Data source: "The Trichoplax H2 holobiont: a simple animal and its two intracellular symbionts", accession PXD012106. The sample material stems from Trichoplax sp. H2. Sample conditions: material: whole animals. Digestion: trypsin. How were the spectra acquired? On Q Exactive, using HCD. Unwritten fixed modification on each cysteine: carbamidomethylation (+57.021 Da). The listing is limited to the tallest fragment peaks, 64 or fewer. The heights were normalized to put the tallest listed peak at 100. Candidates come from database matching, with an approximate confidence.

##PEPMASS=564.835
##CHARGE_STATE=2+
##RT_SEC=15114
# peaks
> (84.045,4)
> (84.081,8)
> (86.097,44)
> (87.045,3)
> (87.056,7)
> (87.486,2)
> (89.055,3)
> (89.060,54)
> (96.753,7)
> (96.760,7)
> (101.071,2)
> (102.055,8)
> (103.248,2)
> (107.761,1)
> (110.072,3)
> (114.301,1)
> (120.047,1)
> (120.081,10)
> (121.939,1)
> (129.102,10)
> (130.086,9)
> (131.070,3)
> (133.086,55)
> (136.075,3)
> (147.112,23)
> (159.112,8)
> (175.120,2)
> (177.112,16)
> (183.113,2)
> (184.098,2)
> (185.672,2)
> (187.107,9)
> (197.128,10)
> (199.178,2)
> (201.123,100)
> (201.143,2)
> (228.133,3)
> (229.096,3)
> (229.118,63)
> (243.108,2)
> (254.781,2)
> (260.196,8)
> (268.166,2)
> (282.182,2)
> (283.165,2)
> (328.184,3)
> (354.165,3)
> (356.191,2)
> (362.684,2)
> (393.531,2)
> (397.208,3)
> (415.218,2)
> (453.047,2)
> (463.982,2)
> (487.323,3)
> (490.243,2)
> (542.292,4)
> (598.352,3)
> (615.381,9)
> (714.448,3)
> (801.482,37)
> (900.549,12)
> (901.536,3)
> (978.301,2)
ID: DLVSVQNLIK (0.99)
Formula: C50H89N13O16
Theoretical neutral mass: 1127.6550 Da
Share of listed intensity explained: 62%
Cleavages seen: 7 of 9
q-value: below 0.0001
Observed mass: 1127.655 Da
Labelled peaks:
* 147.112 = y(1)
* 260.196 = y(2)
* 487.323 = y(4)
* 615.381 = y(5)
* 714.448 = y(6)
* 801.482 = y(7)
* 900.549 = y(8)
* 229.118 = b(2)
* 328.184 = b(3)
* 415.218 = b(4)
* 129.102 = y(1)-H2O
* 130.086 = y(1)-NH3
* 598.352 = y(5)-NH3
* 397.208 = b(4)-H2O
* 201.123 = a(2)
* 159.112 = internal VS-CO
* 187.107 = internal VS
* 228.133 = internal VQ
* 243.108 = internal QN
* 356.191 = internal QNL
* 84.045 = imm Q-NH3
* 84.081 = imm K-NH3
* 86.097 = imm L/I
* 87.056 = imm N
* 101.071 = imm Q